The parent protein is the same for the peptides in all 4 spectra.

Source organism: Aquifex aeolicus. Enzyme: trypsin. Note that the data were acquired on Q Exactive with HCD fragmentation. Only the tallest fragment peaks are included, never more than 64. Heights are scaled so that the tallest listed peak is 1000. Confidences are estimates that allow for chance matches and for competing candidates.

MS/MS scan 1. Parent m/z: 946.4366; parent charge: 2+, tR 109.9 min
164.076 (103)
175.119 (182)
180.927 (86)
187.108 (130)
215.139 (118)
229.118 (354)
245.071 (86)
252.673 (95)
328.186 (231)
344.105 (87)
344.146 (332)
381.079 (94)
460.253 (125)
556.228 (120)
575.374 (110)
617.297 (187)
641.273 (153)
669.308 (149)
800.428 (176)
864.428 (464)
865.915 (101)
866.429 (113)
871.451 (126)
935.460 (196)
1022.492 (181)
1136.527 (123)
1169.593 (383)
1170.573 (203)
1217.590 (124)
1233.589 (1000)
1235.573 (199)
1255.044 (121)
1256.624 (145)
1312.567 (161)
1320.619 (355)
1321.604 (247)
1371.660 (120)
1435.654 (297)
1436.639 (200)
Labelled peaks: y1 at 175.12; y4 at 460.25; y8 at 864.43; y9 at 935.46; y10 at 1022.49; y11 at 1136.53; y12 at 1233.59; y12++ at 617.30; y13 at 1320.62; y14 at 1435.65; b2 at 229.12; b3 at 328.19; y8-CH4SO at 800.43; y12-CH4SO at 1169.59; y13-CH4SO at 1256.62; b6-H2O at 641.27; int DVE at 344.15
Call: LDVEDSPNSAGSM(+15.99)IDAVR
Match confidence: high, 99%
Close rivals: none found

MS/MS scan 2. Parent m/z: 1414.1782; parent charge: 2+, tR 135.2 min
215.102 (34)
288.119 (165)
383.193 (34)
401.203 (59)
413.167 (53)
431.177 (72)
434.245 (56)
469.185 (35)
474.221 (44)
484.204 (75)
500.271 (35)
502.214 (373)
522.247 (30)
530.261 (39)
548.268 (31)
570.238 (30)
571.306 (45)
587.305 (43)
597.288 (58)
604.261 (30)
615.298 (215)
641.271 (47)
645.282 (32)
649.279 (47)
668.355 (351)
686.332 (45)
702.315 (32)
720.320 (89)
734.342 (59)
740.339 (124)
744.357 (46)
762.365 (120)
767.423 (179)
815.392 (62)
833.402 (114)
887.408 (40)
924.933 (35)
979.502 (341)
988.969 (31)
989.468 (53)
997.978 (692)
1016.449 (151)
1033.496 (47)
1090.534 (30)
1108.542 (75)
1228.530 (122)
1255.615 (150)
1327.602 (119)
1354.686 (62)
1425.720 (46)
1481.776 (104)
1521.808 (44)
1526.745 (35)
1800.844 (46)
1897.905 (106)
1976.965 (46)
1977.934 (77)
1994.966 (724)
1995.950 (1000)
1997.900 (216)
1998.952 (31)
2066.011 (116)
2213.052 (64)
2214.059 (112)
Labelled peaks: y4 at 434.25; y5 at 571.31; y6 at 668.36; y7 at 767.42; y9 at 979.50; y10 at 1108.54; y11 at 1255.62; y12 at 1354.69; y13 at 1425.72; y16 at 1800.84; y17 at 1897.91; y18 at 1994.97; y18++ at 997.98; y19++ at 1033.50; y20 at 2213.05; b2 at 215.10; b4 at 431.18; b5 at 502.21; b6 at 615.30; b7 at 762.37; b8 at 833.40; y10-H2O at 1090.53; y18-NH3 at 1977.93; y18-H2O++ at 988.97; y18-NH3++ at 989.47; b4-H2O at 413.17; b5-H2O at 484.20; b6-H2O at 597.29; b7-H2O at 744.36; b8-H2O at 815.39; a5 at 474.22; a6 at 587.31; int SEA at 288.12; int SEAI at 401.20; int PPNC(+57.02) at 469.19; int PHMGV at 522.25; int PPNC(+57.02)T at 570.24; int PPNC(+57.02)TA at 641.27; y20 iso1 at 2214.06
Call: DVSEAIFAPPNC(+57.02)TAVFEPDVPHMGVK
Match confidence: high, 99%
Close rivals: none found

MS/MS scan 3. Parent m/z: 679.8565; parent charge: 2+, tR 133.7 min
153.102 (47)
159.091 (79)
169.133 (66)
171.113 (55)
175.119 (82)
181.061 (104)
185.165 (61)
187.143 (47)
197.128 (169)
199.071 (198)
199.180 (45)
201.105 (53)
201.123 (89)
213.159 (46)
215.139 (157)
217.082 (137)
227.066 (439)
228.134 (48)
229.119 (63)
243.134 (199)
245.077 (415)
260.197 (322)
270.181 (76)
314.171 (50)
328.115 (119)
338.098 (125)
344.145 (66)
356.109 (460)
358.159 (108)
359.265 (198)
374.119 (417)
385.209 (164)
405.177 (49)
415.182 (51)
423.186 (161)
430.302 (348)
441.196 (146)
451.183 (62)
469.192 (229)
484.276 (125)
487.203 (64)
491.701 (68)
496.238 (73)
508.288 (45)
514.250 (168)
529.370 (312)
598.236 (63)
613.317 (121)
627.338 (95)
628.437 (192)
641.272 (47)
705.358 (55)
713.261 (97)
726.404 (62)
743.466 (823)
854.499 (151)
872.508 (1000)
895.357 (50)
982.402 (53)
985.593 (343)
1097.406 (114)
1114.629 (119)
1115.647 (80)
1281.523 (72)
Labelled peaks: y2 at 260.20; y3 at 359.27; y4 at 430.30; y5 at 529.37; y6 at 628.44; y7 at 743.47; y8 at 872.51; y9 at 985.59; y10 at 1114.63; b2 at 245.08; b3 at 374.12; b4 at 487.20; y8-H2O at 854.50; b2-H2O at 227.07; b3-H2O at 356.11; b4-H2O at 469.19; b5-H2O at 598.24; b6-H2O at 713.26; a2 at 217.08; int VA at 171.11; int VL-CO at 185.17; int VL at 213.16; int EL-CO at 215.14; int EL at 243.13; int VVA at 270.18; int DVV at 314.17; int EDV at 344.15; int DEL at 358.16; int DVVA at 385.21
Call: EDELEDVVAVLK
Match confidence: high, 99%
Close rivals: none found

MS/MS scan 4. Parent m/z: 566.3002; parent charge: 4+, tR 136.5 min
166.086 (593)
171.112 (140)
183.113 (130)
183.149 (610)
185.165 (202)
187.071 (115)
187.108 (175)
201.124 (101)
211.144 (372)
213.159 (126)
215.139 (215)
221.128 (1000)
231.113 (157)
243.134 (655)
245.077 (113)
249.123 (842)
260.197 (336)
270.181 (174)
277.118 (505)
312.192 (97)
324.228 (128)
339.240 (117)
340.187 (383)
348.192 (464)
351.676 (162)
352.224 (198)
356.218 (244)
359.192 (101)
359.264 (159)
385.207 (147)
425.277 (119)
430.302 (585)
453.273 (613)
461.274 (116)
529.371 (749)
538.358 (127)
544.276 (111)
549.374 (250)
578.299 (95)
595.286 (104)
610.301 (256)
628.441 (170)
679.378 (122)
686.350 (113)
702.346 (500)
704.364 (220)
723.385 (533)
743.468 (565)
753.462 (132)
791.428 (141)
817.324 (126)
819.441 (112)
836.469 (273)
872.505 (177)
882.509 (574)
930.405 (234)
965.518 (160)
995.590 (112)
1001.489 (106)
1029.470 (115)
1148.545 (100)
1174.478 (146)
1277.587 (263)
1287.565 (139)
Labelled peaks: y2 at 260.20; y3 at 359.26; y4 at 430.30; y5 at 529.37; y6 at 628.44; y7 at 743.47; y8 at 872.51; b2 at 249.12; b3 at 348.19; b4 at 461.27; b10 at 1148.55; b11 at 1277.59; b2-H2O at 231.11; a2 at 221.13; int VVA at 270.18; int DVVA at 385.21
Call: TFVLADEKEDELEDVVAVLK
Match confidence: high, 99%
Close rivals: none found

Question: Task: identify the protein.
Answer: Myo-inositol-1-phosphate synthase GAPDH-like domain-containing protein (aq_1763, O67641).

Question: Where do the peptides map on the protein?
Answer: DVSEAIFAPPNCTAVFEPDVPHMGVK (62-87), TFVLADEKEDELEDVVAVLK (109-128), EDELEDVVAVLK (117-128), LDVEDSPNSAGSMIDAVR (299-316).

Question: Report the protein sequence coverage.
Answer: Residues covered: 64; residues in the protein: 364; coverage: 18%.